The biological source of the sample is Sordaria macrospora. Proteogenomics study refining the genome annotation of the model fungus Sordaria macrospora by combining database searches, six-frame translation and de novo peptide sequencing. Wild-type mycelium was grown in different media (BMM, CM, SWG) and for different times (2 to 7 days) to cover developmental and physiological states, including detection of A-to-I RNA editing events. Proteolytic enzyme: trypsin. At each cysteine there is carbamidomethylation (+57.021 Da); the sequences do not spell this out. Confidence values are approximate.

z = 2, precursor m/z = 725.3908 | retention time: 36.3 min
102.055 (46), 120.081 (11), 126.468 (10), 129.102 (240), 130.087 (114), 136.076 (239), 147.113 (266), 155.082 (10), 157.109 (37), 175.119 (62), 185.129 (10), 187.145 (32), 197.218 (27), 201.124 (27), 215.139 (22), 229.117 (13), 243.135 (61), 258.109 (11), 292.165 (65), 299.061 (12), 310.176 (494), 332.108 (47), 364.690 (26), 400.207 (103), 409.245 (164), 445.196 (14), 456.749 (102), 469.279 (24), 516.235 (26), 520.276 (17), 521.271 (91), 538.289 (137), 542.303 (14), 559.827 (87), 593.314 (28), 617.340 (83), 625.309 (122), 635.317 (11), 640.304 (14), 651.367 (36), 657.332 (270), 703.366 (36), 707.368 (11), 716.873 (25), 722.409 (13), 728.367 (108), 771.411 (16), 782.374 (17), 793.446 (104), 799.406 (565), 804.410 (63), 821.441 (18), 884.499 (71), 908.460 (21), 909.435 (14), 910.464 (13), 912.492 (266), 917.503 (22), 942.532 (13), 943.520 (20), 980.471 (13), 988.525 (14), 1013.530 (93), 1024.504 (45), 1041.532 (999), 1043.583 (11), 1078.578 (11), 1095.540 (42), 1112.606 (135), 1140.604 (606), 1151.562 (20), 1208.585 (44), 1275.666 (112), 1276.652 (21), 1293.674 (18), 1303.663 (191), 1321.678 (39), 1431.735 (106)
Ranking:
- RQSGLDAAIEVYK, 0.99
Modifications: none
Molecular formula: C63H104N18O21
Error: +3.2 ppm
Matched intensity: 82%
Cleavages seen: 10 of 12
Assigned peaks: 102.055 is imm(E), 129.102 is y1-H2O, 130.087 is y1-NH3, 136.076 is imm(Y), 147.113 is y1, 185.129 is internal AI, 201.124 is internal LD-CO, 215.139 is internal IE-CO, 229.117 is internal LD, 243.135 is internal IE, 258.109 is internal DAA, 292.165 is y2-H2O, 310.176 is y2, 364.690 is b7^2+, 400.207 is b8^2+, 409.245 is y3, 456.749 is b9^2+, 520.276 is y4-H2O, 521.271 is b10^2+, 538.289 is y4, 542.303 is b5, 640.304 is b6-NH3, 651.367 is y5, 657.332 is b6, 716.873 is p-NH3^2+, 722.409 is y6, 728.367 is b7, 771.411 is a8, 782.374 is b8-NH3, 793.446 is y7, 799.406 is b8, 884.499 is a9, 912.492 is b9, 1024.504 is b10-NH3, 1041.532 is b10, 1078.578 is y10, 1112.606 is a11, 1140.604 is b11, 1275.666 is y12-H2O, 1276.652 is y12-NH3, 1293.674 is y12, 1303.663 is b12